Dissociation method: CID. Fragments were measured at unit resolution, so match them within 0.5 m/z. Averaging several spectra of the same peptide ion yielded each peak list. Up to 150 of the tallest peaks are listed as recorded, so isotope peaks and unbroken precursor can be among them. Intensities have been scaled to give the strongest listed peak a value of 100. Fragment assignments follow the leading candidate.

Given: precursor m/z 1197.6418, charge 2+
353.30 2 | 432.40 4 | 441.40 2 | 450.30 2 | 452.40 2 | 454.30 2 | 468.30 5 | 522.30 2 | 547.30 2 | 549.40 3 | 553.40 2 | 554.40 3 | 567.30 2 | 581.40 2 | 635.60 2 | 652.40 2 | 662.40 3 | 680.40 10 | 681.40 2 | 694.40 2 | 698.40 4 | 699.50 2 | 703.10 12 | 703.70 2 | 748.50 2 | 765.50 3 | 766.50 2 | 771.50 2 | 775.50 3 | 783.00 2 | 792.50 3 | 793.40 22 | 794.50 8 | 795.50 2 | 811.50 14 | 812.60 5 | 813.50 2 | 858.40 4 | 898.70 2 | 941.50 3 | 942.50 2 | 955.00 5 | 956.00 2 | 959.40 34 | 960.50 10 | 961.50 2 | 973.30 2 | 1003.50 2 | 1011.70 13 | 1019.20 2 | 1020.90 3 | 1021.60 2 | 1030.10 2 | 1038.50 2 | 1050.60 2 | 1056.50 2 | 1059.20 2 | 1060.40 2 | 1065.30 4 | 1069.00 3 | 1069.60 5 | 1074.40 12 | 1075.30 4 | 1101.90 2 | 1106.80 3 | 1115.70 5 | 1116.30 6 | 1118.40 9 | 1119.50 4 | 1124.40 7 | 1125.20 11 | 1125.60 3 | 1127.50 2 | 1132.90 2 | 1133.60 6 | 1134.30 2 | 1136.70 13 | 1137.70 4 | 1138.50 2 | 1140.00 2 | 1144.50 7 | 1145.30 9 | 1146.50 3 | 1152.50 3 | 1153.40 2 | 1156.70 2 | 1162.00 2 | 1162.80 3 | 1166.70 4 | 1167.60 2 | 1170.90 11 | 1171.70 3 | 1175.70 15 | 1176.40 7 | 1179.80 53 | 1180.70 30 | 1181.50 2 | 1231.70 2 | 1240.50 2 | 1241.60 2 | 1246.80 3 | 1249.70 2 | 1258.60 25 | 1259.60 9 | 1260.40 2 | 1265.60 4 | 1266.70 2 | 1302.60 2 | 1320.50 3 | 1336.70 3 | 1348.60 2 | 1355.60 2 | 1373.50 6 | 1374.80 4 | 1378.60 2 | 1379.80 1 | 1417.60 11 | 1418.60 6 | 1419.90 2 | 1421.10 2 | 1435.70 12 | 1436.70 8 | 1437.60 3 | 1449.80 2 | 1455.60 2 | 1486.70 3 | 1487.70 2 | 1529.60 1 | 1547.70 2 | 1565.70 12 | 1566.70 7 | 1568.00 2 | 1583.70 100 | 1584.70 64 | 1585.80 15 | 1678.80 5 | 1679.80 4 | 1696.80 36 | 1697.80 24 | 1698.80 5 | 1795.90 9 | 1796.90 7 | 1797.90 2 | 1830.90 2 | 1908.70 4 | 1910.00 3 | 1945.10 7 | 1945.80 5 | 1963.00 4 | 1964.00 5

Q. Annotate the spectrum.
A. 547.30: y5; 858.40: y8 +SSH; 959.40: y9 +T; 1074.40: y10 +D; 1145.30: y11 +A; 1258.60: y12 +L; 1373.50: y13 +D; 1486.70: y14 +L; 1583.70: y15 +P; 1696.80: y16 +L; 1795.90: y17 +V; 955.00: y18++ +L; 1011.70: y19++ +I; 1069.00: y20++ +D; 698.40: b6; 811.50: b7 +L; 1021.60: b9 +PL; 1136.70: b10 +D; 1249.70: b11 +L; 1435.70: b13 +AD; 1963.00: b18; 1056.50: y10-H2O; 1240.50: y12-H2O; 1355.60: y13-H2O; 1565.70: y15-H2O; 1678.80: y16-H2O; 468.30: b4-H2O; 581.40: b5-H2O; 680.40: b6-H2O; 793.40: b7-H2O; 1003.50: b9-H2O; 1231.70: b11-H2O; 1417.60: b13-H2O; 699.50: b6 isotope; 812.60: b7 isotope; 960.50: y9 isotope; 1075.30: y10 isotope; 1137.70: b10 isotope; 1146.50: y11 isotope; 1259.60: y12 isotope; 1418.60: b13-H2O isotope; 1436.70: b13 isotope; 1487.70: y14 isotope; 1584.70: y15 isotope; 1697.80: y16 isotope; 1796.90: y17 isotope; 1964.00: b18 isotope

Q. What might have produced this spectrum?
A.
* EKDILVLPLDLADTSSHDIATK (high, 99%)